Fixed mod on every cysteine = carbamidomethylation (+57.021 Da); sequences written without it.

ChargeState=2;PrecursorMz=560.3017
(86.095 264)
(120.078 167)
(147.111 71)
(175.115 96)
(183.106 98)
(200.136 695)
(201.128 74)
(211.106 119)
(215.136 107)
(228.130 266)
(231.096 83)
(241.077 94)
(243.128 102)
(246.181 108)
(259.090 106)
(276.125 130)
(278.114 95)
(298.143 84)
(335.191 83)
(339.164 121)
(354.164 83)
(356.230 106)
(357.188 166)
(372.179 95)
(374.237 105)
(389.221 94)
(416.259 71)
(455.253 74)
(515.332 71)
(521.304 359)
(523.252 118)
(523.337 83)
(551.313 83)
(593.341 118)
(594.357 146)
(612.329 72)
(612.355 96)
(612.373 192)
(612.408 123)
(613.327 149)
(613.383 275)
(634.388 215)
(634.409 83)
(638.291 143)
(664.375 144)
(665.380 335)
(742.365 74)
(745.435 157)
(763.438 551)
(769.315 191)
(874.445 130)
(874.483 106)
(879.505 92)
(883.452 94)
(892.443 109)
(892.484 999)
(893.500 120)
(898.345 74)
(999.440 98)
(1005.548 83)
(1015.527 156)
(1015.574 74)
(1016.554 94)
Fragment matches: 86.095 (immonium L/I), 120.078 (immonium F), 147.111 (y1), 200.136 (a2), 211.106 (b2-NH3), 228.130 (b2), 231.096 (internal-EE-CO), 246.181 (y2), 259.090 (internal-EE), 339.164 (b3-H2O), 374.237 (y3), 521.304 (y4), 634.388 (y5), 745.435 (y6-H2O), 763.438 (y6), 874.445 (b7), 874.483 (y7-H2O), 892.484 (y7), 1005.548 (y8)
Putative peptide: NLEELFQVK (prob. 0.98)
Mods: none; Calculated mass: 1118.5972 Da; Error: -7.4 ppm; Intensity explained: 48%; Cleavages seen: 8 of 8; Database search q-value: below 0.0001; Protein's organism: Homo sapiens

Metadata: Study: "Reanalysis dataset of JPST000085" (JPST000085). Species of origin: Homo sapiens. Deep single-shot proteome profiling of a human induced pluripotent stem cell line using a two-meter monolithic silica C18 capillary column without prefractionation. There are no experimental groups; runs appear to be repeated analyses of three samples. iPSC (585A1) protein digest analysed without prefractionation on a 2-m monolithic silica C18 capillary column, TripleTOF 5600; searched with ProteinPilot, X!Tandem and Comet against UniProt/Swiss-Prot human, 1% FDR. The sample: strain: 585A1 induced pluripotent stem cell line; material: cells. Enzymatic digestion was performed using trypsin. The measurements were made on TripleTOF 5600.